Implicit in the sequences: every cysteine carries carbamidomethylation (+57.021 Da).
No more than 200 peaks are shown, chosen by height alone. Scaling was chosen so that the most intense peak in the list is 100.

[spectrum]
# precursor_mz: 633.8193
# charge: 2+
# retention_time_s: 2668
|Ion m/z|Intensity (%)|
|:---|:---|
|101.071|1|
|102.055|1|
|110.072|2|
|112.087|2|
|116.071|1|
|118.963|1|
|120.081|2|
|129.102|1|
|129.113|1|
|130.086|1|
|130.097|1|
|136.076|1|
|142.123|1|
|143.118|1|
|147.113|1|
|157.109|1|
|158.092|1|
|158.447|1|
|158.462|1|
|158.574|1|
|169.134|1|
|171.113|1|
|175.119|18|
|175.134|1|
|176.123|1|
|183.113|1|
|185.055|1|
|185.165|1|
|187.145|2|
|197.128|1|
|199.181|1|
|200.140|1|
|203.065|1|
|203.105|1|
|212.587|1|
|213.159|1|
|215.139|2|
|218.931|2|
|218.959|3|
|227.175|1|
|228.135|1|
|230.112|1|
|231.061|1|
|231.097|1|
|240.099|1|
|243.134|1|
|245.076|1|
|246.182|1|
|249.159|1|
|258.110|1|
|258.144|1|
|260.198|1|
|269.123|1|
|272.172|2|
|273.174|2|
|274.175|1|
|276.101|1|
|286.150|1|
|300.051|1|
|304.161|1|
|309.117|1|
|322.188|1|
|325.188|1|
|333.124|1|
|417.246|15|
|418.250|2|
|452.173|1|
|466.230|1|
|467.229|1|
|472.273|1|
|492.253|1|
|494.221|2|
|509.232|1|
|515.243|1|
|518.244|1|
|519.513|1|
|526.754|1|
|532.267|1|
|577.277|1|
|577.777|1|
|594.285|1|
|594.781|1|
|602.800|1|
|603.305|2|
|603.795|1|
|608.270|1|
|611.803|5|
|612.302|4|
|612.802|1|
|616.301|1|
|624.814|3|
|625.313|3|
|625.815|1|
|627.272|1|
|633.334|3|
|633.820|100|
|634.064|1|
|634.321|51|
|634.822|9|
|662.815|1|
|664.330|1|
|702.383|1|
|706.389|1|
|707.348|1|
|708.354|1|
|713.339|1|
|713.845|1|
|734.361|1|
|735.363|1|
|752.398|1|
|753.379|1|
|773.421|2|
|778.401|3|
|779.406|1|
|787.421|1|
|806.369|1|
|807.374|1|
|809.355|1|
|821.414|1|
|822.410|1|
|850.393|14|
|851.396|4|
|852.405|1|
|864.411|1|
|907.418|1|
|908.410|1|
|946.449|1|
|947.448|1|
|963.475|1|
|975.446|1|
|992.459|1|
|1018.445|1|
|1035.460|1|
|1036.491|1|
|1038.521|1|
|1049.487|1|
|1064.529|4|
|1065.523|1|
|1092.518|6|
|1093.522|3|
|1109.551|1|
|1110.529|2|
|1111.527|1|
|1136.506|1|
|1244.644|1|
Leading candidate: LTQEAVADLER with a sodium ion in place of a proton (+21.982 Da) (unlocalised)
Probability correct: 90%
Fragment ions:
101.071 → Imm-Q
102.055 → Imm-E
112.087 → Imm-R-NH3
129.113 → Imm-R
143.118 → internal-AV-CO
157.109 → y1-H2O
158.092 → y1-NH3
171.113 → internal-AV
175.119 → y1
176.123 → y1 13C
187.145 → a2
197.128 → b2-H2O
215.139 → b2
230.112 → internal-TQ
243.134 → internal-LE
286.150 → y2-H2O
304.161 → y2
325.188 → b3-H2O
417.246 → y3
418.250 → y3 13C
452.173 → internal-TQE[+21.9819]A
466.230 → a4
467.229 → a4 13C
494.221 → b4
515.243 → y4-NH3
518.244 → y9-NH3²⁺
526.754 → y9²⁺
532.267 → y4
577.277 → y10²⁺
577.777 → y10²⁺ 13C
603.305 → y5
624.814 → parent-H2O²⁺
625.313 → parent-H2O²⁺ 13C
625.815 → parent-H2O²⁺ 13C2
633.820 → parent²⁺
634.321 → parent²⁺ 13C
634.822 → parent²⁺ 13C2
664.330 → b6
702.383 → y6
735.363 → b7
773.421 → y7
850.393 → b8
851.396 → b8 13C
852.405 → b8 13C2
907.418 → y8-NH3
946.449 → b9-NH3
947.448 → b9-NH3 13C
963.475 → b9
1035.460 → y9-NH3
1064.529 → a10
1092.518 → b10
1093.522 → b10 13C
1136.506 → y10-NH3

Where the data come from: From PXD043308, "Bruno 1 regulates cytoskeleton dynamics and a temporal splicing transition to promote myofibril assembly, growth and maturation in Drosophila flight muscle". Material from Drosophila melanogaster was analysed. Recorded for this sample: material: flight muscle. Enzyme used for proteolysis: trypsin. MS/MS on Q Exactive HF, fragmentation by HCD.